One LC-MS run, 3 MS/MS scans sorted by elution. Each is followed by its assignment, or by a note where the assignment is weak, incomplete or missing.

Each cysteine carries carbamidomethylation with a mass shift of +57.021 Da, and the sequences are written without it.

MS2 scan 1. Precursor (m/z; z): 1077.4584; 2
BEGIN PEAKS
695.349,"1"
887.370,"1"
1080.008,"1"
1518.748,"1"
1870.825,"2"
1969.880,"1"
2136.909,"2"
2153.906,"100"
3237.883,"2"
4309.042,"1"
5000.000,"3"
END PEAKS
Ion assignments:
  887.370 b8
  2153.906 precursor
First choice: VGNEKDEDEADTVGCCSLR [speculative]

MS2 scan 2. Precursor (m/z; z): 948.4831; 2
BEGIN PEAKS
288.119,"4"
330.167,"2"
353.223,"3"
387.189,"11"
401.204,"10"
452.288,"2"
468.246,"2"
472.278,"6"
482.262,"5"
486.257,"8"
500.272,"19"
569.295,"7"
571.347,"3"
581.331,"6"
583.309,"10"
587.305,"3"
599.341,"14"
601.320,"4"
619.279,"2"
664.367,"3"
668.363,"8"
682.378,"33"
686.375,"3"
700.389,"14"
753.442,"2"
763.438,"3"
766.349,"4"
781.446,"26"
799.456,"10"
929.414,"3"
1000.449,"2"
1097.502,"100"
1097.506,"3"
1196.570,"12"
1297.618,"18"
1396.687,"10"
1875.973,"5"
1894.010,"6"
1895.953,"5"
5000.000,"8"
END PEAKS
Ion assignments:
  619.279 y5
  766.349 y6 +F
  929.414 y7 +Y
  1000.449 y8 +A
  1097.502 y9 +P
  1196.570 y10 +V
  1297.618 y11 +T
  1396.687 y12 +V
  330.167 b3 +ISE
  401.204 b4 +A
  500.272 b5 +V
  599.341 b6 +V
  700.389 b7 +T
  799.456 b8 +V
  482.262 b5-18
  581.331 b6-18
  682.378 b7-18
  781.446 b8-18
  472.278 a5
  571.347 a6
  1895.953 precursor
  288.119 internal-SEA
  387.189 internal-SEAV
First choice: ISEAVVTVPAYFNDSQR [firm]
Theoretical neutral mass: 1894.9425 Da | Precursor mass error: +4.8 ppm | Protein: Heat shock protein 70 (XAT740_LOCUS39837, A0A815TCV0)

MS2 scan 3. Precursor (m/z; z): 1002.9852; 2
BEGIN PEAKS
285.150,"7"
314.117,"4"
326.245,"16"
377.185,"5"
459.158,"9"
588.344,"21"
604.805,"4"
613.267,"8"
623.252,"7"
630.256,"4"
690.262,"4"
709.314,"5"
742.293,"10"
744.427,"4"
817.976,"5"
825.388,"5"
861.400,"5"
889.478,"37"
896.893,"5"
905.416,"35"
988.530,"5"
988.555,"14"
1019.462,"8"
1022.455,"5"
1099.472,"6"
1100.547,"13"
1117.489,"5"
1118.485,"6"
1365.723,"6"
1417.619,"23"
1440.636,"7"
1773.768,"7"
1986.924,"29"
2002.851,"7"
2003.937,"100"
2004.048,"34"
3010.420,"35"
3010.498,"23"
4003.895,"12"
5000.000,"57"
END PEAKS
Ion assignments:
  905.416 y8
  1019.462 y9 +N
  1417.619 y12 +PDW
  709.314 y12^2
  326.245 b3 +VLI
  588.344 b5 +FD
  1100.547 b9
First choice: VLIFDPDWNPSTDMQAR [good]
Theoretical neutral mass: 2003.9411 Da | Precursor mass error: +7.3 ppm

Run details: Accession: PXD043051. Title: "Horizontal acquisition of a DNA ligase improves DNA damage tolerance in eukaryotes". The specimen is from Adineta vaga. Digest: trypsin. Mass spectrometer: timsTOF Pro.